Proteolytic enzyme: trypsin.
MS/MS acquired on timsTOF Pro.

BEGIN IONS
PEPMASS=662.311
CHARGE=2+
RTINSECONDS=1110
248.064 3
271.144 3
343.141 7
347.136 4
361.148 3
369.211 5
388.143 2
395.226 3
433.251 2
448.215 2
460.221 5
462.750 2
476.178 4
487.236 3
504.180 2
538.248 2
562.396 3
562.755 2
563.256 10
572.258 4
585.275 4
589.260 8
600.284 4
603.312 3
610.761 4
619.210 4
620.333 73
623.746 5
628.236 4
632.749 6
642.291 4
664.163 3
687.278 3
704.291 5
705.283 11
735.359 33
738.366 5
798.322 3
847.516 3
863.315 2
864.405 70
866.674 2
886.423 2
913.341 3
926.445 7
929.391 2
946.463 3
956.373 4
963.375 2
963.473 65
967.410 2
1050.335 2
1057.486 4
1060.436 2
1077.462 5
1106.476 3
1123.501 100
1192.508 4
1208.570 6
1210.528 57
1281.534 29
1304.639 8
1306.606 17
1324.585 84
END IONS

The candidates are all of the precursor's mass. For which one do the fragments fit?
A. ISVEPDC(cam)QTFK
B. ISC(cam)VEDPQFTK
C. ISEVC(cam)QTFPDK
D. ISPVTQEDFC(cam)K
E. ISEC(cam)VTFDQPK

ISC(cam)VEDPQFTK, option B.

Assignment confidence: confident
Peak annotations:
y3: 395.23
y5: 620.33
y6: 735.36
y7: 864.41
y8: 963.47
y9: 1123.50
y10: 1210.53
b3: 361.15
b4: 460.22
b5: 589.26
b6: 704.29
b8: 929.39
y5-NH3: 603.31
y9-NH3: 1106.48
y10-H2O: 1192.51
b3-H2O: 343.14
int(SC(cam)V): 347.14
int(SC(cam)VE): 476.18